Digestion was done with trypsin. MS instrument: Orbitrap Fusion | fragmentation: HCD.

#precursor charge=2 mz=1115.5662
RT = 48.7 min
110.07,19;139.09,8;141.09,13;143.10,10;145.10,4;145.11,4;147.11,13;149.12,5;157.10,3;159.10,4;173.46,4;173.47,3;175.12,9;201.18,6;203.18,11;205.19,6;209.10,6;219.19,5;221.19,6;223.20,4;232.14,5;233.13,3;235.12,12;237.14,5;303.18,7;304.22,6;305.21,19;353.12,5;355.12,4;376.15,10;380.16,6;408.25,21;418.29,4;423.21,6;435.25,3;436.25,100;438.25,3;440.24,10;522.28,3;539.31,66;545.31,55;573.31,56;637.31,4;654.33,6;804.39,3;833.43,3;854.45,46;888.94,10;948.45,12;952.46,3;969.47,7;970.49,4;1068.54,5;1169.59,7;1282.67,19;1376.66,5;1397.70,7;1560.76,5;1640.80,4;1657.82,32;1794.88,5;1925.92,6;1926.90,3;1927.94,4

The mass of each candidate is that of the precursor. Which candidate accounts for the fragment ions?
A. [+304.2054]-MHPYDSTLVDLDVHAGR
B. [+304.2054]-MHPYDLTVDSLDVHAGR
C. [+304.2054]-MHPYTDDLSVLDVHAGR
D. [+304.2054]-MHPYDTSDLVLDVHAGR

Best fit: B
The number of matched b and y ions is 16 for A, 21 for B, 14 for C and 16 for D.

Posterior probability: 0.99
Annotation: 110.07 (immonium H) | 175.12 (y_1) | 209.10 (int. HA) | 232.14 (y_2) | 235.12 (int. HP) | 237.14 (int. VH) | 303.18 (y_3) | 376.15 (int. PYD) | 408.25 (a_1) | 423.21 (y_4-NH3) | 436.25 (b_1) | 440.24 (y_4) | 522.28 (y_5-NH3) | 539.31 (y_5) | 545.31 (a_2) | 573.31 (b_2) | 637.31 (y_6-NH3) | 654.33 (y_6) | 833.43 (b_4) | 854.45 (y_8) | 888.94 (y_16-H2O(2+)) | 948.45 (b_5) | 952.46 (y_9-NH3) | 969.47 (y_9) | 1068.54 (y_10) | 1169.59 (y_11) | 1282.67 (y_12) | 1376.66 (b_9) | 1397.70 (y_13) | 1560.76 (y_14) | 1640.80 (y_15-NH3) | 1657.82 (y_15) | 1794.88 (y_16) | 1927.94 (b_14)